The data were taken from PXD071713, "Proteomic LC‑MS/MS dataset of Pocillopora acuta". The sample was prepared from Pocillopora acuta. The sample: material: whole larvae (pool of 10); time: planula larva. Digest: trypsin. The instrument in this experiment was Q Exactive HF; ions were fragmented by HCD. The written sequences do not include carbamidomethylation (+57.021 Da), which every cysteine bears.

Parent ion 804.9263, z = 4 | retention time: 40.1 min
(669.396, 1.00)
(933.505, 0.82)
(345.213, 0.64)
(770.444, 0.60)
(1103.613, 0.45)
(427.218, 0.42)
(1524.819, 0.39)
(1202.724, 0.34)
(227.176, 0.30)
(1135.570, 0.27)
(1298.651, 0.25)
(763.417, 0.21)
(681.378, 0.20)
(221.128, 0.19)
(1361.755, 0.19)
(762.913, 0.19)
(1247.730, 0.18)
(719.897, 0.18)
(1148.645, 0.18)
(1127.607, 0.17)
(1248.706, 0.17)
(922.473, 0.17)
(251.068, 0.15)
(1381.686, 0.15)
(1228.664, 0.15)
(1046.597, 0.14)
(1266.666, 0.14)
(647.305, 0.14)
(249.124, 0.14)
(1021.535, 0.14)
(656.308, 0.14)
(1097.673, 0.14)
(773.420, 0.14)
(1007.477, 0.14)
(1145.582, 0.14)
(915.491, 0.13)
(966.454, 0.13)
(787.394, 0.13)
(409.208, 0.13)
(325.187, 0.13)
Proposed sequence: IISQLSVQHAAVNYPLTDYGLYTPNLPTK
How sure: probable, 90%
Molecular formula: C148H230N36O44; Monoisotopic mass: 3215.6867 Da; Precursor mass error: -3.3 ppm; Share of listed intensity explained: 64%; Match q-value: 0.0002
Labelled peaks: b2 227.176; int PNL 325.187; y3 345.213; int PLTD 427.218; int PLTDYG 647.305; y6 669.396; b13^2 681.378; b14^2 762.913; b14^2 isotope 763.417; y7 770.444; y8-18 915.491; y8 933.505; y9 1046.597; y10 1103.613; b11 1148.645; y11 1266.666; b13 1361.755; y12 1381.686; b14 1524.819